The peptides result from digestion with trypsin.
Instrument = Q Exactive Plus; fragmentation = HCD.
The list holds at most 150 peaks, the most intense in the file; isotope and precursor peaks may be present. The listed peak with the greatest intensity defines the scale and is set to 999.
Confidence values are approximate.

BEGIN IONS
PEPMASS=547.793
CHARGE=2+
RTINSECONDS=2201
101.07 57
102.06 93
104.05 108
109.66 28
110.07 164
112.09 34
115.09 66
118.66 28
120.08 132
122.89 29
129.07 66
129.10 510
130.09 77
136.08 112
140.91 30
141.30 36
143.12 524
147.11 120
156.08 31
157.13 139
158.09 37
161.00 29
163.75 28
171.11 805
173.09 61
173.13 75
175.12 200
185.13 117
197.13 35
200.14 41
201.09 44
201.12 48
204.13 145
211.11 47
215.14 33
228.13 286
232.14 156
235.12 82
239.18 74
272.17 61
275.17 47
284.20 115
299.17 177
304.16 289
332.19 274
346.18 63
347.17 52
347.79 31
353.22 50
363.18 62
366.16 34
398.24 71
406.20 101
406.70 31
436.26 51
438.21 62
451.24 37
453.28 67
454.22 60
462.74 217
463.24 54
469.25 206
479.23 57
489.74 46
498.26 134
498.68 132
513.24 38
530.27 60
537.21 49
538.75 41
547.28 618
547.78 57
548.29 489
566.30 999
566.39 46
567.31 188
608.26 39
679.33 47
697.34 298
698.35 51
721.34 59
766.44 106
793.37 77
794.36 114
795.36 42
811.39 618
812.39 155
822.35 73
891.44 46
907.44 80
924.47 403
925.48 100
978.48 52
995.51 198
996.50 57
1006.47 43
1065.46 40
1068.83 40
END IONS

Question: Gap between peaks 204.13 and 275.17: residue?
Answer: They sit 71.04 apart, and that matches alanine (A) (residue mass 71.04).

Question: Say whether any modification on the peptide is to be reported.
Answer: No, none.

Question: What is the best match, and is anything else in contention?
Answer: VALNMPHGAGK - firm, 99%

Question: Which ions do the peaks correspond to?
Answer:
mz,ion
101.07,int GA-CO
104.05,imm(M)
110.07,imm(H)
129.07,int GA
129.10,y1-H2O+
130.09,y1-NH3+
143.12,a2+
147.11,y1+
157.13,int AL-CO
171.11,b2+
185.13,int AL
200.14,int LN-CO
204.13,y2+
228.13,int LN
235.12,int PH
275.17,y3+
284.20,b3+
299.17,int ALN
332.19,y4+
363.18,int PHGA
366.16,int MPH
398.24,b4+
406.20,y8++
406.70,y8++ M+1
454.22,y9-NH3++
462.74,y9++
463.24,y9++ M+1
469.25,y5+
489.74,y10-NH3++
498.26,y10++
566.30,y6+
567.31,y6+ M+1
697.34,y7+
698.35,y7+ M+1
794.36,y8-NH3+
795.36,y8-NH3+ M+1
811.39,y8+
812.39,y8+ M+1
891.44,b9+
907.44,y9-NH3+
924.47,y9+
925.48,y9+ M+1
978.48,y10-NH3+
995.51,y10+

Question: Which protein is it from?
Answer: glutamate synthase (NADH) (Mp_1g25420, A0AAF6AU64), residues 300 to 310 (other genes whose proteins hold it: 1).

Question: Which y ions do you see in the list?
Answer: y1, y2, y3, y4, y5, y6, y7, y8, y9 and y10.